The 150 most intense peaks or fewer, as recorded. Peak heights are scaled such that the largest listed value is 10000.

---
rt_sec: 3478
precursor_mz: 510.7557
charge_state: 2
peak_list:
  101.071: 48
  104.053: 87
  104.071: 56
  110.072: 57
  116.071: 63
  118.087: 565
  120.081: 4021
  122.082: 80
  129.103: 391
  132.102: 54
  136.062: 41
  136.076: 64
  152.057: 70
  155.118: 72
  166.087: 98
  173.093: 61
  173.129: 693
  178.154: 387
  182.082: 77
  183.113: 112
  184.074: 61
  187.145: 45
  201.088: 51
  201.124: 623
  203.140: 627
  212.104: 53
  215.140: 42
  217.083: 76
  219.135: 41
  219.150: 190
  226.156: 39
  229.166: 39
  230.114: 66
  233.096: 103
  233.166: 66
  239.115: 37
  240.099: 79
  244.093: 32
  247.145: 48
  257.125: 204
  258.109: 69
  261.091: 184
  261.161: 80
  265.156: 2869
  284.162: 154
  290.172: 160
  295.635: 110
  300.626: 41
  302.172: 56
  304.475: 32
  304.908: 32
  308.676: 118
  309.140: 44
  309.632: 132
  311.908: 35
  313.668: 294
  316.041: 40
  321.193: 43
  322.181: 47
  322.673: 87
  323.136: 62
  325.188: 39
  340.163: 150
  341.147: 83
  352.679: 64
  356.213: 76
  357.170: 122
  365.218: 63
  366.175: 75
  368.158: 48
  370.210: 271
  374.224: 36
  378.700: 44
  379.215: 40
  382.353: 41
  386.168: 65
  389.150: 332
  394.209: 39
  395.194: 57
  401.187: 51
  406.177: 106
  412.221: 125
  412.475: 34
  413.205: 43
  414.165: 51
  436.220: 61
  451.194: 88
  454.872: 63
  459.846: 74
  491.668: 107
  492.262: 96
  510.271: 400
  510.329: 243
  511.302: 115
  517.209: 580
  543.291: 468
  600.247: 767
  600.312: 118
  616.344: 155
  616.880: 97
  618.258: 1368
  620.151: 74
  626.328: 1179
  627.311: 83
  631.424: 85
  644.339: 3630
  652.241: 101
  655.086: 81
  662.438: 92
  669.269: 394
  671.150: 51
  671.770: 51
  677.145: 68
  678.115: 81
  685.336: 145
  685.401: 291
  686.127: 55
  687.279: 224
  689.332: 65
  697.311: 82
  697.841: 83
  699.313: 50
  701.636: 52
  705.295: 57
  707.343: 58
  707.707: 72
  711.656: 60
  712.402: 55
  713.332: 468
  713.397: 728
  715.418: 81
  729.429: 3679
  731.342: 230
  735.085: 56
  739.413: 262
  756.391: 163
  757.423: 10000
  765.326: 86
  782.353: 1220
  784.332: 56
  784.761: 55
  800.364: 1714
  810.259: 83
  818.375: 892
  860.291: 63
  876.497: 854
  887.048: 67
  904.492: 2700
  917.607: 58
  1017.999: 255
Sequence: MEQQTLSIA
How sure: 50%
Lower-ranked matches: MEQQTISIA (50%)
Measured neutral mass: 1019.497 Da
Fragment annotation for the first candidate:
| m/z | ion |
|---|---|
| 203.14 | y2 |
| 290.17 | y3 |
| 261.09 | b2 |
| 389.15 | b3 |
| 517.21 | b4 |
| 618.26 | b5 |
| 731.34 | b6 |
| 818.38 | b7 |
| 600.25 | b5-H2O |
| 713.33 | b6-H2O |
| 800.36 | b7-H2O |
| 233.10 | a2 |
| 101.07 | immonium Q |
| 104.05 | immonium M |

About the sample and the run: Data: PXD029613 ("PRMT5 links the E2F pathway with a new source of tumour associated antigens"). The specimen is from Homo sapiens. Sample details: strain: HCT116; material: colon cancer cells. Was there a digestion step? No, the peptides were measured without protease treatment. Spectra were acquired on Orbitrap Fusion Lumos.